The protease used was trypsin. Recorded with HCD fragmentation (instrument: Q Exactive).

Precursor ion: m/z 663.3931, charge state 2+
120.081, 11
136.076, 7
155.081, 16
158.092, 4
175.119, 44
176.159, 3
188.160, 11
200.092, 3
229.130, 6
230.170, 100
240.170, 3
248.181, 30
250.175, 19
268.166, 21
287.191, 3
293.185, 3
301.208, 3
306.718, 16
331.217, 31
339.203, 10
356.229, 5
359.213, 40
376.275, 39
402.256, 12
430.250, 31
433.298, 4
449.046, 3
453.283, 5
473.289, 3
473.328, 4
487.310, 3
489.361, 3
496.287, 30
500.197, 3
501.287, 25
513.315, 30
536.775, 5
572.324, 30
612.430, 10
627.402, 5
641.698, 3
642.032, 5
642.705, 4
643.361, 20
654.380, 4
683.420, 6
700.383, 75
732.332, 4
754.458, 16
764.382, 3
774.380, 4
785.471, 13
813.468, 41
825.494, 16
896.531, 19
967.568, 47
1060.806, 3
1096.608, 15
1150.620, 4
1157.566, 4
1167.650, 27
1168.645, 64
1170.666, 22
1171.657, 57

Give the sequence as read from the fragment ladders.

For the precursor at m/z 663.3931 in charge state 2+, the neutral mass is 1324.772 Da.

y series, read from the C-terminus, starting from water plus a proton (19.018):
y1 175.119: +156.101 = R
y(n) 513.315: +338.196 = an unassigned stretch
y(n) 683.420: +170.105 = a gap that could be A + V, or G + L/I
y(n) 754.458: +71.038 = A
y(n) 825.494: +71.036 = A
y(n) 896.531: +71.037 = A
y(n) 967.568: +71.037 = A
End of the y ladder to MH+: 358.21 = E with the terminal +229.16

Take a proton (1.007) as the start and read the b series from the N-terminus:
b1 359.213: +358.206 = E with the terminal +229.16
b2 430.250: +71.037 = A
b3 501.287: +71.037 = A
b4 572.324: +71.037 = A
b5 643.361: +71.037 = A
b6 700.383: +57.022 = G
b7 813.468: +113.085 = L/I

That gives [TMT6plex]-EAAAAGL<338.196>R; these steps do not settle the rest. I and L are not distinguished.

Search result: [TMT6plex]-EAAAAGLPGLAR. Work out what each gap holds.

PGLA weighs 338.195, for the gap of 338.196.
Total: 1324.767 Da calculated, 1324.772 Da from the precursor.

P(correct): 99%
What each peak is: 155.081 is PG internal, 158.092 is y1-17, 175.119 is y1, 229.130 is y2-17, 230.170 is cleaved tag, 268.166 is GLP internal, 331.217 is a1, 339.203 is AGLP internal, 359.213 is b1, 402.256 is a2, 430.250 is b2, 473.289 is a3, 496.287 is y5-17, 501.287 is b3, 513.315 is y5, 572.324 is b4, 643.361 is b5, 654.380 is p-18^2, 683.420 is y7, 700.383 is b6, 754.458 is y8, 785.471 is a7, 813.468 is b7, 825.494 is y9, 896.531 is y10, 967.568 is y11